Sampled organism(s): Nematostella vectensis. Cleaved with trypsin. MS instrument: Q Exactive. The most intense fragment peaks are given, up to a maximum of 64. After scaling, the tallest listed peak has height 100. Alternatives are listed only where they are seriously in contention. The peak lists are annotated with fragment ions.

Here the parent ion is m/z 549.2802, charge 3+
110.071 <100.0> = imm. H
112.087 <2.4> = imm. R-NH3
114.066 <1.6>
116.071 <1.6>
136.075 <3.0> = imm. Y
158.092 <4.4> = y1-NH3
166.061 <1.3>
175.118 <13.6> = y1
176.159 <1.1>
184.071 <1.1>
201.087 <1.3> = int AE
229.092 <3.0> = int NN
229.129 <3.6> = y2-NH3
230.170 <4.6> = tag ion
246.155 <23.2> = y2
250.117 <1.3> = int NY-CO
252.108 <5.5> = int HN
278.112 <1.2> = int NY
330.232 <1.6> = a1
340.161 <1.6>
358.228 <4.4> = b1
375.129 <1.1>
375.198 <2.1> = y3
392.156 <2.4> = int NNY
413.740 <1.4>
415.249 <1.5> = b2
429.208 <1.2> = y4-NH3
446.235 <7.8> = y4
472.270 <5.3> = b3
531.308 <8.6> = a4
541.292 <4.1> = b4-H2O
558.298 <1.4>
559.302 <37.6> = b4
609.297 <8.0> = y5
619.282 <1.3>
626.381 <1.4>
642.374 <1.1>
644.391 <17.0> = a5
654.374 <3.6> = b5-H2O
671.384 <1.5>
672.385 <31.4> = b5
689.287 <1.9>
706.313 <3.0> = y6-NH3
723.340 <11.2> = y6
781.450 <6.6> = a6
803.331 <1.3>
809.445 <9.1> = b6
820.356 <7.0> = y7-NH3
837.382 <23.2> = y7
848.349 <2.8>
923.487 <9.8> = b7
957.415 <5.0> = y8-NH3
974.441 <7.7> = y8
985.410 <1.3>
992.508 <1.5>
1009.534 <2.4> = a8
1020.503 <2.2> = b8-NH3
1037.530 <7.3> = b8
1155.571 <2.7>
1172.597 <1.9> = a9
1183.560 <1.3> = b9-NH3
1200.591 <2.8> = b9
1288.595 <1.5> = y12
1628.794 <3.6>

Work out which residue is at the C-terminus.
The residue is arginine (R).

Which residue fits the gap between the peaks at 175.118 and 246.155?
The step is 71.037; alanine (A) has residue mass 71.037 and matches it.

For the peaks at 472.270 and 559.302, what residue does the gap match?
The gap amounts to 87.032; the matching residue is serine (S) at residue mass 87.032.

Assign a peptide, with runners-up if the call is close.
(+229.16)-QGGSLHNNYAEAR, probability 99%

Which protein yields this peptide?
t-SNARE coiled-coil homology domain-containing protein (NEMVEDRAFT_v1g235418, A7SG06), residues 111 to 123.

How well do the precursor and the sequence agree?
The calculated value is m/z 549.2797, and the resulting error is +1.0 ppm.

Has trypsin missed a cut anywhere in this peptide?
No, none.

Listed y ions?
y1, y2, y3, y4, y5, y6, y7, y8 and y12.